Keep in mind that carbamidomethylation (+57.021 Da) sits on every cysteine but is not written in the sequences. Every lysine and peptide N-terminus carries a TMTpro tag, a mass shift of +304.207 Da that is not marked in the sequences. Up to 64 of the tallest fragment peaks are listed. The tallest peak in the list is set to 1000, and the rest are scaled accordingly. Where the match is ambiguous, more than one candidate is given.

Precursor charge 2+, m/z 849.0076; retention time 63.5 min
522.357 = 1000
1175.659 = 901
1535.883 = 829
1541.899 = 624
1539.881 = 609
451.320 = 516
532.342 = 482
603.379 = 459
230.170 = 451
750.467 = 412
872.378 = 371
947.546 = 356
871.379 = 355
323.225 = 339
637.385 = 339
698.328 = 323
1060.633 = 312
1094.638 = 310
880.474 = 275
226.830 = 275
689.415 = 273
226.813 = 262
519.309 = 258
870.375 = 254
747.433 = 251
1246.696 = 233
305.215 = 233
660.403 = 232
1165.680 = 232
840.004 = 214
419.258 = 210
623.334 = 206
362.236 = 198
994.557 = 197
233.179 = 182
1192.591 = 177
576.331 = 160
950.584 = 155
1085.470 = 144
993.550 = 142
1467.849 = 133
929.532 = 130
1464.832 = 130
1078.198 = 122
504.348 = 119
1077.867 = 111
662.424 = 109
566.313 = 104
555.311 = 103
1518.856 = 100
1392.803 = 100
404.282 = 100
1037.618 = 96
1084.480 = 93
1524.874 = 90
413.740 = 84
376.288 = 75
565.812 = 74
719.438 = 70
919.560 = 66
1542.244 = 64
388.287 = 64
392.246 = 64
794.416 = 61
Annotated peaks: y(1) = 451.32; y(2) = 522.36; y(3) = 637.39; y(4) = 750.47; y(6) = 950.58; y(7) = 1037.62; y(7)²⁺ = 519.31; y(8) = 1094.64; y(9) = 1165.68; b(1) = 362.24; b(2) = 419.26; b(3) = 532.34; b(4) = 603.38; b(5) = 660.40; b(6) = 747.43; b(8) = 947.55; b(9) = 1060.63; b(10) = 1175.66; b(11) = 1246.70; b(8)-H2O = 929.53; a(3) = 504.35; a(6) = 719.44; a(8) = 919.56; prec-H2O²⁺ = 840.00; cleaved tag = 305.22
Candidate: GGLAGSTVLDAK
Confidence in the match: confident
PTMs: only the fixed ones
Formula: C62[13C]14H131N15[15N]4O23
Calculated mass: 1696.0016 Da
Share of listed intensity explained: 49%
Cleavages seen: 10 of 11
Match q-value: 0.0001

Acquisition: Protease for the digest: trypsin. The mass spectrometer used for acquisition was Orbitrap Fusion Lumos.